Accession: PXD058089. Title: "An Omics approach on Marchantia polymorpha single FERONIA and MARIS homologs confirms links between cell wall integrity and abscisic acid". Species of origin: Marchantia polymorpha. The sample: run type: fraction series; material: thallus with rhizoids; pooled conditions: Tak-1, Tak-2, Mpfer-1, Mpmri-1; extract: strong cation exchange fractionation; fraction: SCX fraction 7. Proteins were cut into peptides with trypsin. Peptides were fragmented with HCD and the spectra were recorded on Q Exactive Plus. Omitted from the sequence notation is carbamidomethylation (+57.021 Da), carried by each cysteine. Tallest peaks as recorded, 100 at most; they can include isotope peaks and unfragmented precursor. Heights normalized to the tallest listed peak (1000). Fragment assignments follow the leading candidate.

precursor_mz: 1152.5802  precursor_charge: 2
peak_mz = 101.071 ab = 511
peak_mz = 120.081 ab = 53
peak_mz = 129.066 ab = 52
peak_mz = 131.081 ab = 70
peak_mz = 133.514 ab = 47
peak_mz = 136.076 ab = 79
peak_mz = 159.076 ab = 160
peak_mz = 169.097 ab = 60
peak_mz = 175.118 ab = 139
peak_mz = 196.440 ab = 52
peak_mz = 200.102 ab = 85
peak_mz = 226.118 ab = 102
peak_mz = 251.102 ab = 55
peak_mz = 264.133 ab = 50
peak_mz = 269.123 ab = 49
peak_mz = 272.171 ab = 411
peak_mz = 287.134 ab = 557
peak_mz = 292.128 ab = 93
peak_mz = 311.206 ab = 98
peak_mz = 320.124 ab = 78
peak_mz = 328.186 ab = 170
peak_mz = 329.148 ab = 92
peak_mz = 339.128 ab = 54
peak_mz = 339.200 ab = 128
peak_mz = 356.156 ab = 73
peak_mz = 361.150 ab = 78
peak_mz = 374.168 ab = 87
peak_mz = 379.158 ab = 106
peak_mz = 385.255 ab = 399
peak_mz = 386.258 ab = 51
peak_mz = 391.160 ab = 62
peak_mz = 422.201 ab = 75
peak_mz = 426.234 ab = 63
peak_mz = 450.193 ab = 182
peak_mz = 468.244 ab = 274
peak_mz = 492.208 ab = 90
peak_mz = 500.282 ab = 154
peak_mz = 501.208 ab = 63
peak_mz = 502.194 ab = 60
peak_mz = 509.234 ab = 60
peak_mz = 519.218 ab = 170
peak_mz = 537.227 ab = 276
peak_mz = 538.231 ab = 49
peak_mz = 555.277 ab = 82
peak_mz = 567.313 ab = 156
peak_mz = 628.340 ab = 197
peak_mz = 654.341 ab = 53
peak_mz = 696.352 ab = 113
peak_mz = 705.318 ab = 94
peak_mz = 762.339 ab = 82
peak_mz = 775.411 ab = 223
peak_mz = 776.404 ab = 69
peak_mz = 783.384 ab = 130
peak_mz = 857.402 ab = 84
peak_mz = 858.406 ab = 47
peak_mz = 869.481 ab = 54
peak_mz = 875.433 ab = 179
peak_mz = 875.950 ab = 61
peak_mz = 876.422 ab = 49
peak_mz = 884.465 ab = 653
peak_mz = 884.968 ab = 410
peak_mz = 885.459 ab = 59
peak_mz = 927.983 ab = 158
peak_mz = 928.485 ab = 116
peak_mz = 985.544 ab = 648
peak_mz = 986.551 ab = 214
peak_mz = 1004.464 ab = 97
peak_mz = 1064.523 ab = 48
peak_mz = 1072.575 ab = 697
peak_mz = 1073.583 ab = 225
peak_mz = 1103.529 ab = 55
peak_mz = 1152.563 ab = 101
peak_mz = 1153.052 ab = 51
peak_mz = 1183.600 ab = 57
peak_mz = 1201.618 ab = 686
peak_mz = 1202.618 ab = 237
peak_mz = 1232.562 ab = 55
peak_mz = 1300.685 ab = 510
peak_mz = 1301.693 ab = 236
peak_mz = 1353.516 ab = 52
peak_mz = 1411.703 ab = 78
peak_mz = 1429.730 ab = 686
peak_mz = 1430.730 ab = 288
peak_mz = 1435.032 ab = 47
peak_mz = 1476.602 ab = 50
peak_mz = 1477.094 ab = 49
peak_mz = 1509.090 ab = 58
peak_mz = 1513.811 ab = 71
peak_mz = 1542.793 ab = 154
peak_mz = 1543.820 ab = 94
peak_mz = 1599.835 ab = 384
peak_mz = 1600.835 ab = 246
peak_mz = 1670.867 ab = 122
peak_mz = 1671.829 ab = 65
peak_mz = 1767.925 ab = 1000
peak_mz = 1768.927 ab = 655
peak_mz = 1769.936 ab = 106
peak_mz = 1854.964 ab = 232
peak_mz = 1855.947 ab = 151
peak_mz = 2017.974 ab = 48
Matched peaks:
- y1 +R, 175.12
- y2 +P, 272.17
- y3 +L, 385.26
- y4 +D, 500.28
- y5 +Q, 628.34
- y6 +F, 775.41
- y8 +PI, 985.54
- y9 +S, 1072.58
- y10 +E, 1201.62
- y11 +V, 1300.69
- y12 +E, 1429.73
- y14 +GL, 1599.84
- y15 +A, 1670.87
- y16 +P, 1767.93
- y16++, 884.47
- y17 +S, 1854.96
- y17++, 927.98
- b2 +SA, 159.08
- b3 +Q, 287.13
- b4 +Y, 450.19
- b5 +S, 537.23
- b7 +PA, 705.32
- b8 +G, 762.34
- b10 +LE, 1004.46
- b11 +V, 1103.53
- y10-H2O, 1183.60
- y16-NH3++, 875.95
- b3-H2O, 269.12
- b5-H2O, 519.22
- a2, 131.08
- a4, 422.20
- a5, 509.23
- internal AG, 129.07
- internal PA, 169.10
- internal AQ, 200.10
- internal PAG, 226.12
- internal YS, 251.10
- internal QY-CO, 264.13
- internal QY, 292.13
- internal PAGL, 339.20
- internal QYS-H2O, 361.15
- internal QYS, 379.16
- internal FQD, 391.16
- internal PAGLE, 468.24
- internal PAGLEV, 567.31
- imm Q, 101.07
- imm F, 120.08
- imm Y, 136.08
- y3 M+1, 386.26
- b5 M+1, 538.23
- y16++ M+1, 884.97
- y17++ M+1, 928.49
- y8 M+1, 986.55
- y9 M+1, 1073.58
- y10 M+1, 1202.62
- y11 M+1, 1301.69
- y12 M+1, 1430.73
- y14 M+1, 1600.84
- y16 M+1, 1768.93
- y16 M+2, 1769.94
Peptide matches:
1. SAQYSPAGLEVESPIFQDLPR [99%]
Monoisotopic mass: 2303.1434 Da
Explained intensity: 82%
Cleavages seen: 18 of 20
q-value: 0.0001
Neutral mass: 2303.146 Da